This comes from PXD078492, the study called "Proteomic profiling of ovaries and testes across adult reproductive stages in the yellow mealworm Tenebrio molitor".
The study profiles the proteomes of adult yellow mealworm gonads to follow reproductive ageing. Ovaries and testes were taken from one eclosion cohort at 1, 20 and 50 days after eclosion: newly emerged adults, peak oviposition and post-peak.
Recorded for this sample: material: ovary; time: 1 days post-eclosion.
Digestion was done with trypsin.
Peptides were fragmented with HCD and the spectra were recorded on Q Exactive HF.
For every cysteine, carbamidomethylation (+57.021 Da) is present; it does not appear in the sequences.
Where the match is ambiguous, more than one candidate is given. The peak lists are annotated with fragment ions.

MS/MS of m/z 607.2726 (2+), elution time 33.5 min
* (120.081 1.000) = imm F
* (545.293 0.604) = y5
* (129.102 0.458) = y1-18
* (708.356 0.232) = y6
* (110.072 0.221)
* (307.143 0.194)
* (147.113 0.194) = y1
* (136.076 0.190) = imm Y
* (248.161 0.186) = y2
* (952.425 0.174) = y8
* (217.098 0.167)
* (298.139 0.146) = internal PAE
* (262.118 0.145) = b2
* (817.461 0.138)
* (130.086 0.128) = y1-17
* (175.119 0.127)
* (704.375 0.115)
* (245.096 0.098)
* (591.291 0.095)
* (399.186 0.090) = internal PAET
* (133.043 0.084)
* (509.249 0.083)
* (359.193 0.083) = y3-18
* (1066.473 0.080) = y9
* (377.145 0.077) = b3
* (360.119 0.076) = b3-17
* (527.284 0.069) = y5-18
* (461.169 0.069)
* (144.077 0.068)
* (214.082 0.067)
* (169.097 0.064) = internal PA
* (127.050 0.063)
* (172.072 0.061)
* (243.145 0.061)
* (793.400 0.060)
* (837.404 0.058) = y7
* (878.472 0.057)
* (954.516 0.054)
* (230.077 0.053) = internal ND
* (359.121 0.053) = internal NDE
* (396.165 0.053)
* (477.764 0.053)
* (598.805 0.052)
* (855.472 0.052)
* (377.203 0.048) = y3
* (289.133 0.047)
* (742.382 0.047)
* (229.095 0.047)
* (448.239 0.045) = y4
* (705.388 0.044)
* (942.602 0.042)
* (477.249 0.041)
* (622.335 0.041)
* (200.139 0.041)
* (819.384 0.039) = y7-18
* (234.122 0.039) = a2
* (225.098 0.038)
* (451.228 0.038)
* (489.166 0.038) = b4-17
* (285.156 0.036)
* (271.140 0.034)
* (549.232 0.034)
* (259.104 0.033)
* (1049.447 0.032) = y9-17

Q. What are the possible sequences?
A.
1. FNDEYPAETK, almost certain

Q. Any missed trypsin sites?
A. None present.

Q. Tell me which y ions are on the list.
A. y1, y2, y3, y4, y5, y6, y7, y8 and y9.

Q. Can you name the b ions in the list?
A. b2 and b3.

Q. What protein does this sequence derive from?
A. Moesin/ezrin/radixin homolog 1 (GEV33_008956, A0A8J6LA58), residues 143 to 152.